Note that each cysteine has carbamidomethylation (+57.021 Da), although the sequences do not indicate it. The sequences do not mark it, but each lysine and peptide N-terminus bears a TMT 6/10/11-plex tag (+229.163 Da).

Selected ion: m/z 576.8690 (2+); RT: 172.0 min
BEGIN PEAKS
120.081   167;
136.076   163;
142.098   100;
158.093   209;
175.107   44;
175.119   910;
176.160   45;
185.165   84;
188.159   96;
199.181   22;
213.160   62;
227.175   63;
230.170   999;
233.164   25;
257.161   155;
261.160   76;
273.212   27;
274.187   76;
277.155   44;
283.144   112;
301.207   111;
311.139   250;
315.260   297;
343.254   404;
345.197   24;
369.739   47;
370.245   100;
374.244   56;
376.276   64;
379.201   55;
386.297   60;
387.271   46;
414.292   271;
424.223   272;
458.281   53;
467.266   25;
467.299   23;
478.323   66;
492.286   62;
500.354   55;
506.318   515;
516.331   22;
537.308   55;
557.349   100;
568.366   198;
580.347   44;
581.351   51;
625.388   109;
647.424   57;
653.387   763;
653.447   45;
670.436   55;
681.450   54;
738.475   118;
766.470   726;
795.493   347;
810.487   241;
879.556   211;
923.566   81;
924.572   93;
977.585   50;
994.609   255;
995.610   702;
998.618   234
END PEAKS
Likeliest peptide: IYFLLVR [high, 99%]
Formula: C55[13C]4H94N11[15N]O11
Bonds covered: 6 of 6
Observed mass: 1151.723 Da
Residues whose order the peaks leave open: none
Ion assignments: whole tag (230.170), y1 (175.119), b3 (653.387), b4 (766.470), b2 (506.318), b1 (343.254), a1 (315.260), int(YFL) (424.223), int(YF) (311.139), y6 (810.487), b5 (879.556), y1-NH3 (158.093), imm F (120.081), imm Y (136.076), y2-NH3 (257.161), a4 (738.475), int(YF-CO) (283.144), a3 (625.388), y3-NH3 (370.245), int(LV-CO) (185.165), int(FL) (261.160), y2 (274.187), a2 (478.323), int(LL) (227.175), int(LV) (213.160), y5 (647.424), int(FLL) (374.244), y4 (500.354), int(YFLL) (537.308), y3 (387.271), int(FL-CO) (233.164), int(LL-CO) (199.181)

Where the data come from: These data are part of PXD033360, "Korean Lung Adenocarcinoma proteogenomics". The sample was obtained from Homo sapiens. The sample: material: lung tissue; clinical group: never-smoker lung adenocarcinoma without EGFR or ALK alteration; extract: tryptic peptides, high-pH reversed-phase fraction, global proteome; fraction: 15. The protease here was trypsin. Fragmentation was carried out by HCD, with Q Exactive as the instrument.